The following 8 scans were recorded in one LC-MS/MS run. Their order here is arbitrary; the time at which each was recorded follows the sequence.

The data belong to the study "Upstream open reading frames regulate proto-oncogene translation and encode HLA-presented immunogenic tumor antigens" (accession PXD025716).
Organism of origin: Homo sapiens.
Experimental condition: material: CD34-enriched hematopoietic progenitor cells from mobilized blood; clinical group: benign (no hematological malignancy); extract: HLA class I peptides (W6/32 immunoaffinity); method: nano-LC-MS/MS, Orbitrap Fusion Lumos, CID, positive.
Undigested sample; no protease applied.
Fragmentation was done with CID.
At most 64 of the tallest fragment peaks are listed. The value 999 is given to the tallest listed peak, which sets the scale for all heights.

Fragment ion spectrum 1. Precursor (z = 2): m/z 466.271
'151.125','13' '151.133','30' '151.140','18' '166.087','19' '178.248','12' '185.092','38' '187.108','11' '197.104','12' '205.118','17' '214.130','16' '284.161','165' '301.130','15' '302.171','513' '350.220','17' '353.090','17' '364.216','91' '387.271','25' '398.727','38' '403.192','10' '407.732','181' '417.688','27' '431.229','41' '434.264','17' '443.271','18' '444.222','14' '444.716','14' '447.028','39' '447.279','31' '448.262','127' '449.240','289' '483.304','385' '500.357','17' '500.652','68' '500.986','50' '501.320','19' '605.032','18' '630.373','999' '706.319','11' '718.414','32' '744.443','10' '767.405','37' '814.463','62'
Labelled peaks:
- b6, 630.373
- y3, 302.171
- b5, 483.304
- y4, 449.240
- b8²⁺, 407.732
- y3-H2O, 284.161
- b7²⁺, 364.216
- b8, 814.463
- y4-H2O, 431.229
- b8-H2O²⁺, 398.727
- PS internal, 185.092
- y7, 718.414
- y2, 205.118
- b2, 214.130
- b2-NH3, 197.104
- y2-H2O, 187.108
Ranking:
- GRIGVFPSV | 0.99
Eluted at 53.0 min

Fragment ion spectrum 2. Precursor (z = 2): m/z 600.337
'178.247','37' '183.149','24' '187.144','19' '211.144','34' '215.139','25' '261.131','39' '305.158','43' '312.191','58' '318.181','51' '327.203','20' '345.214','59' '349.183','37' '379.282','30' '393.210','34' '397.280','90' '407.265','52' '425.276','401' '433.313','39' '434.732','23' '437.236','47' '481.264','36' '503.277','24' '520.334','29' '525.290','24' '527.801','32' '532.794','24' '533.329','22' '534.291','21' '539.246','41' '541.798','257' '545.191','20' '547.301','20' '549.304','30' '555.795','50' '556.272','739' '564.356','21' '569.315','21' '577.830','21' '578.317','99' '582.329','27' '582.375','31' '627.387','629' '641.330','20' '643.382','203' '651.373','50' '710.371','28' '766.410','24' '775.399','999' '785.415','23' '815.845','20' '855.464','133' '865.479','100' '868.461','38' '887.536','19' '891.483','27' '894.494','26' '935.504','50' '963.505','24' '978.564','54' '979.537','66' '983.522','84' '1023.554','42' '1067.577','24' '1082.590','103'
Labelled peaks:
- y7, 775.399
- b4, 425.276
- b8, 855.464
- b10, 1082.590
- a4, 397.280
- b9, 983.522
- y3, 345.214
- b3, 312.191
- b4-H2O, 407.265
- b6, 651.373
- y5, 549.304
- b2, 215.139
- PLPEGF internal, 641.330
- y3-H2O, 327.203
- a2, 187.144
Ranking:
- TLPLPEGFQVV | 0.99
Eluted at 87.7 min

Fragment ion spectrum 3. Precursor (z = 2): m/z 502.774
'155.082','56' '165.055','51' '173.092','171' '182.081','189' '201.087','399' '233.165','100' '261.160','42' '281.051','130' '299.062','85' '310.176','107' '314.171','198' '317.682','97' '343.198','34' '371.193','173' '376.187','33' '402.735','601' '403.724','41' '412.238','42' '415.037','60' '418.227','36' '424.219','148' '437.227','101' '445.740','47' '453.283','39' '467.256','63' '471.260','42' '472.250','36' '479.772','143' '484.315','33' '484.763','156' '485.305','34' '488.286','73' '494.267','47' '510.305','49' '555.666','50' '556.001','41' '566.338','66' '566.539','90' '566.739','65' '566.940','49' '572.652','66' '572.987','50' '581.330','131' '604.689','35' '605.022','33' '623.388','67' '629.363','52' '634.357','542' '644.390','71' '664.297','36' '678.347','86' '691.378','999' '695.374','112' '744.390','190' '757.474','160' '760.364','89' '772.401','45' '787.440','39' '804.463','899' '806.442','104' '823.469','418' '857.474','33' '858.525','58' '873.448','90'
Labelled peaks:
- y6, 691.378
- y7, 804.463
- y7²⁺, 402.735
- y5, 634.357
- b8, 823.469
- b2, 201.087
- b3, 314.171
- y1, 182.081
- b4, 371.193
- a2, 173.092
- y3, 424.219
- b6, 581.330
- b7, 695.374
- y2, 310.176
- b8-NH3, 806.442
- y5²⁺, 317.682
- b7-NH3, 678.347
- y8²⁺, 467.256
- GP internal, 155.082
- p-NH3²⁺, 494.267
- b8²⁺, 412.238
- b8-NH3²⁺, 403.724
- y7-NH3, 787.440
- PLNK internal, 453.283
- a4, 343.198
Ranking:
- AELGPLNKY | 0.99
Eluted at 41.7 min

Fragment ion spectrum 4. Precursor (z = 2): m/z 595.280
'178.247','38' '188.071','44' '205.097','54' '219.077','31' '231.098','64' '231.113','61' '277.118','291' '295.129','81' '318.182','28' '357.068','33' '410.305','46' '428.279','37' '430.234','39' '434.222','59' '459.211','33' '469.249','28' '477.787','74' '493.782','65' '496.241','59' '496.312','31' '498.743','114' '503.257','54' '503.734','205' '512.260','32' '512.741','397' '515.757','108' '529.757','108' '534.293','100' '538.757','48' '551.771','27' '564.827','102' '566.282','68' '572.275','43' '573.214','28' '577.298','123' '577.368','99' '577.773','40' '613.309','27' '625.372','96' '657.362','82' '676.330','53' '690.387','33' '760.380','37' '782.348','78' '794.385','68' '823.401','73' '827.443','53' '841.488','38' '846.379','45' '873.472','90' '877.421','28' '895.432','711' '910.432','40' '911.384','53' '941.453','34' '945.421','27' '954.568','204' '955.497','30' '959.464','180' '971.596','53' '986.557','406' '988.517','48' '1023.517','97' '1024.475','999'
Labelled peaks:
- b8, 1024.475
- b7, 895.432
- b8²⁺, 512.741
- y2-H2O, 277.118
- b8-H2O²⁺, 503.734
- y7, 959.464
- y2, 295.129
- b6, 782.348
- b2, 231.098
- y6, 846.379
- y7-H2O, 941.453
- b4, 459.211
- b7-H2O, 877.421
Ranking:
- TEIDHWLEF | 0.99
Further peaks fit a co-eluting peptide: AEFKEAFSLF [z=2] - b6 676.330, b7 823.401, b8 910.432, y8 988.517, b9 1023.517
Eluted at 76.2 min

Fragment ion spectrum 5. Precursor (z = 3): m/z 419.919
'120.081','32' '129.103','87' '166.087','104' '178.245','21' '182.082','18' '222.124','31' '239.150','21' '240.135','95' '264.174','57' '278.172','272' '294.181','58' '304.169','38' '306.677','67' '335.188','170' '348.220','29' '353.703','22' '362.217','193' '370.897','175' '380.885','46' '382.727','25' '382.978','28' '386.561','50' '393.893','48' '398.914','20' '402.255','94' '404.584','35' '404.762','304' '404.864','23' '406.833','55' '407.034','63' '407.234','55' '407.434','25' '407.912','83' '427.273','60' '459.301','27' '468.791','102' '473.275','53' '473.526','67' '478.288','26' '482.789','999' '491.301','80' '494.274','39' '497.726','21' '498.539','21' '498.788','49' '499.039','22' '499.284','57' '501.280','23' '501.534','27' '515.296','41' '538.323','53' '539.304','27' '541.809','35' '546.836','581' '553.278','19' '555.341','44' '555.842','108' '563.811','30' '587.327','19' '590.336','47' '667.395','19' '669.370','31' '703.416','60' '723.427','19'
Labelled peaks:
- b8²⁺, 482.789
- b9²⁺, 546.836
- b4²⁺, 278.172
- b6²⁺, 362.217
- y1, 166.087
- y6, 703.416
- y2, 294.181
- y8²⁺, 473.275
- b9-NH3²⁺, 538.323
- b4, 555.341
- imm. F, 120.081
- b6-NH3²⁺, 353.703
- b6, 723.427
Ranking:
- RRLEPAIQKF | 0.99
Eluted at 28.7 min

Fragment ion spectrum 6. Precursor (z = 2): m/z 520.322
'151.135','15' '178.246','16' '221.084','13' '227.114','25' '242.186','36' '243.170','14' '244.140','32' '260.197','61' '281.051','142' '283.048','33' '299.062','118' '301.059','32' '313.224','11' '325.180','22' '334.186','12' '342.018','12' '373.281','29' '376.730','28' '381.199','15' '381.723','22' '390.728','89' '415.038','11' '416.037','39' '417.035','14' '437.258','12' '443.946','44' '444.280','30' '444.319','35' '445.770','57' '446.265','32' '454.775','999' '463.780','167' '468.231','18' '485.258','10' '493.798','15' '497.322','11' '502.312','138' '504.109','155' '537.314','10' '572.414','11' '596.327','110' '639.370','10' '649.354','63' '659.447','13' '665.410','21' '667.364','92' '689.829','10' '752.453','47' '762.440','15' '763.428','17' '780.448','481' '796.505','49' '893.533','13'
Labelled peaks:
- b8²⁺, 454.775
- b7, 780.448
- b5, 596.327
- b6, 667.364
- b7²⁺, 390.728
- b6-H2O, 649.354
- y2, 260.197
- b8-H2O²⁺, 445.770
- y7, 796.505
- a7, 752.453
- y2-H2O, 242.186
- y4, 444.319
- b8-NH3²⁺, 446.265
- b2, 244.140
- y3, 373.281
- b2-NH3, 227.114
- b6-H2O²⁺, 325.180
- b7-H2O²⁺, 381.723
- b4, 468.231
- b7-NH3, 763.428
- b7-H2O, 762.440
- b3, 381.199
- y2-NH3, 243.170
- y6, 659.447
- b6²⁺, 334.186
- y5, 572.414
- KAL internal, 313.224
- a6, 639.370
Ranking:
- SRHSKALKL | 0.99
Eluted at 13.3 min

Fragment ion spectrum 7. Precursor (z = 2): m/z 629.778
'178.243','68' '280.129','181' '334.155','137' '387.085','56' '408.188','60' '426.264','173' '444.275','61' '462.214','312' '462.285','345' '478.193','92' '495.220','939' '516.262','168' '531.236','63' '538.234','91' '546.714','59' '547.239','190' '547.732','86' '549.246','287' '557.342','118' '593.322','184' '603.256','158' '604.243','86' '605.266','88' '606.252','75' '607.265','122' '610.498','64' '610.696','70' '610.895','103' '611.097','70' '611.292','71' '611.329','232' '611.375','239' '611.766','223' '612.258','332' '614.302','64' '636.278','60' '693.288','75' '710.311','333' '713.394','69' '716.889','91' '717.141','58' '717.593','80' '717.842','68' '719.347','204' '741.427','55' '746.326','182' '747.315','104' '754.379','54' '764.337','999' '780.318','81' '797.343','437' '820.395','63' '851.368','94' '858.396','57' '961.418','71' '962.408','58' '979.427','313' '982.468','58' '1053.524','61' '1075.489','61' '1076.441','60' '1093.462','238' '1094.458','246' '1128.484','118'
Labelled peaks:
- b6, 764.337
- y4, 495.220
- y7, 797.343
- y6, 710.311
- b8, 979.427
- b3, 462.214
- b4, 549.246
- y9-NH3, 1094.458
- b9, 1093.462
- b6-H2O, 746.326
- y2, 280.129
- b2, 334.155
- b6-NH3, 747.315
- b7, 851.368
- y4-NH3, 478.193
- y5-H2O, 605.266
- y7-NH3, 780.318
- y5-NH3, 606.252
- y6-NH3, 693.288
- b8-H2O, 961.418
- b4-H2O, 531.236
- y3, 408.188
- b5, 636.278
- b9-NH3, 1076.441
- b8-NH3, 962.408
Ranking:
- FWQSSQSQNF | 0.99
Eluted at 53.6 min

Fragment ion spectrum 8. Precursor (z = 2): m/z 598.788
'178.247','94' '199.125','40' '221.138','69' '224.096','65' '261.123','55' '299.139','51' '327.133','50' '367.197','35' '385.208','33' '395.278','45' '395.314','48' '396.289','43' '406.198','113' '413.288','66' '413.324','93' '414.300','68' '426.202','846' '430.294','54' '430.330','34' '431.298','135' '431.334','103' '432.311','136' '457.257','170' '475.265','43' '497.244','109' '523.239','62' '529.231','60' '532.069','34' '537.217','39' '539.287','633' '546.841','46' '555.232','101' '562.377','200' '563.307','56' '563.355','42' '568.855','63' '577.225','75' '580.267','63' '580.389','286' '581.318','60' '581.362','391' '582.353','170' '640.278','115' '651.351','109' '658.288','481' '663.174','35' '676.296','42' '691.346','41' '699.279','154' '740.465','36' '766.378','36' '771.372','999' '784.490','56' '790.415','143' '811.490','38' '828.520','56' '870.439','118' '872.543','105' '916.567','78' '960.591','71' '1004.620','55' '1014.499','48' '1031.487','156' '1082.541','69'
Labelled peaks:
- b6, 771.372
- y3, 426.202
- y4, 539.287
- b5, 658.288
- b8, 1031.487
- y7, 870.439
- b5-H2O, 640.278
- YP internal, 261.123
- a2, 299.139
- b2, 327.133
Ranking:
- YYPSFLPYF | 0.99
Eluted at 100.6 min